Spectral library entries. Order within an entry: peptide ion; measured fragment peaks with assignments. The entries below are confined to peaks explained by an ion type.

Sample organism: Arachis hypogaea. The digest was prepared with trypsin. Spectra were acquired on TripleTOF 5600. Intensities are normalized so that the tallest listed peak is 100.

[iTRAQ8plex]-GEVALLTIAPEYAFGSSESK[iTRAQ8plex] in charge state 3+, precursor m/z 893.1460
136.076 71 Y immonium
305.207 39 whole tag
451.311 45 y1
491.267 31 b2
538.343 39 y2
590.338 50 b3
661.367 100 b4
774.455 57 b5
887.549 24 b6
898.484 36 y6
970.576 53 b7-H2O
988.587 54 b7
1083.659 24 b8-H2O
1116.572 30 y8
1172.711 27 b9
Assignment confidence: near certain

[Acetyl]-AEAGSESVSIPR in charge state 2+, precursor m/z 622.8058
102.055 24 E immonium
158.090 3 y1-NH3
175.118 18 y1
199.071 7 SE-H2O internal
217.083 7 SE internal
243.098 91 b2
255.145 30 y2-NH3
258.108 4 EAG internal
272.172 86 y2
286.141 6 a3
296.125 4 b3-H2O
314.134 46 b3
345.139 3 EAGS internal
353.147 3 b4-H2O
371.158 28 b4
385.255 17 y3
440.178 10 b5-H2O
458.181 6 b5
472.286 57 y4
569.222 8 b6-H2O
571.355 29 y5
656.259 7 b7-H2O
658.386 68 y6
674.263 3 b7
755.329 3 b8-H2O
769.415 5 y7-H2O
787.426 31 y7
874.466 49 y8
913.464 15 y9-H2O
931.478 100 y9
1002.529 25 y10
Assignment confidence: near certain

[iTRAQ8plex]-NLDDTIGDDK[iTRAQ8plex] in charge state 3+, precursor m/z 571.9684
173.055 6 GD internal
229.115 7 LD internal
305.212 19 whole tag
391.267 6 a1
419.255 100 b1
451.316 60 y1
504.339 8 a2
532.331 33 b2
566.335 29 y2
647.354 47 b3
681.365 9 y3
738.393 67 y4
745.375 6 b4-NH3
762.391 96 b4
845.432 40 b5-H2O
863.440 10 b5
Assignment confidence: near certain

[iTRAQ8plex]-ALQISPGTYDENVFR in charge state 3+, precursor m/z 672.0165
136.076 16 Y immonium
175.120 20 y1
305.210 13 whole tag
376.246 100 b1
461.332 11 a2
489.331 57 b2
535.301 10 y4
589.396 8 a3
617.384 74 b3
664.335 28 y5
666.333 9 precursor-NH3³⁺
730.467 7 b4
779.370 13 y6
817.497 6 b5
942.417 9 y7
1100.491 10 y9
1179.541 6 y10-H2O
1197.567 30 y10
Assignment confidence: near certain

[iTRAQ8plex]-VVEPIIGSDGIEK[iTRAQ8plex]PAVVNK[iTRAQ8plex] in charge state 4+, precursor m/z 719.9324
404.282 42 b1
451.312 28 y1
503.341 20 b2
565.366 14 y2
632.391 100 b3
664.441 7 y3
729.446 8 b4
842.541 34 b5
931.576 19 y6
961.566 9 y13²⁺
1018.096 8 y14²⁺
1363.890 7 y7
Assignment confidence: near certain